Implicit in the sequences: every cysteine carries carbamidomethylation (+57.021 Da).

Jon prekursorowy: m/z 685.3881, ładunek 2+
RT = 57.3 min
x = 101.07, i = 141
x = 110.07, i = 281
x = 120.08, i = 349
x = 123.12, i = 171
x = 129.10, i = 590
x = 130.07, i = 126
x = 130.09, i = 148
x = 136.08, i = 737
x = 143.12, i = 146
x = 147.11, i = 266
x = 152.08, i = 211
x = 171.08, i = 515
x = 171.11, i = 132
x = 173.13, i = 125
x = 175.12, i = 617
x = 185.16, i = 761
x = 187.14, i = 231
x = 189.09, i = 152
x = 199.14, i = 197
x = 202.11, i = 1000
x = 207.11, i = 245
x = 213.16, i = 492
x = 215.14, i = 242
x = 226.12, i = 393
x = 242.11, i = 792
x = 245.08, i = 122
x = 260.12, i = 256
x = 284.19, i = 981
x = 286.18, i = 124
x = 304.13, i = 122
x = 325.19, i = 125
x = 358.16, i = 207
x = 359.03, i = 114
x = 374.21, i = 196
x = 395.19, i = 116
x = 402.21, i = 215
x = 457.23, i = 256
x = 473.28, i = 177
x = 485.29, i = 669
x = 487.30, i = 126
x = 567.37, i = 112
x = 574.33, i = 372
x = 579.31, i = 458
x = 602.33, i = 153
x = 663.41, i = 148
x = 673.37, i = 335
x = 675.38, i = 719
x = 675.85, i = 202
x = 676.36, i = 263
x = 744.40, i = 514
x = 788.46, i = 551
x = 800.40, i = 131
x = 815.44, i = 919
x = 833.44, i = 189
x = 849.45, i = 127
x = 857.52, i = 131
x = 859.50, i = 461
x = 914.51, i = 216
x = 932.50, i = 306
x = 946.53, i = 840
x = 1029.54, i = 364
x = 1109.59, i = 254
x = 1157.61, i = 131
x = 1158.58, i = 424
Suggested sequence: IVPQVETVDTLR, 90%
Modified residues: none
Chemical formula: C60H104N16O20
Theoretical neutral mass: 1368.7613 Da
Error: +0.3 ppm
Explained intensity: 15%
Bonds covered: 4 of 11
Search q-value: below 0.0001
Neutral mass: 1368.762 Da
Peak identities:
m/z 185.16: a2
m/z 175.12: y1
m/z 213.16: b2
m/z 579.31: y10²⁺
m/z 932.50: y8
m/z 833.44: y7
m/z 101.07: Imm-Q
m/z 1157.61: y10
Looks chimeric with: STAYSALTSIAQR, charge 2, m/z 684.86; its peaks: b2 189.09, b3 260.12, y3 374.21, y4 487.30, y5 574.33, y6 675.38, y7 788.46, y8 859.50, y9 946.53, y10 1109.59

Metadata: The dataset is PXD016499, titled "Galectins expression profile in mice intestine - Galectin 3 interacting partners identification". The sample material stems from Mus musculus. Sample details: strain: C57BL/6; material: jejunum enterocytes. Protein cleavage by trypsin. The spectra were recorded with HCD fragmentation.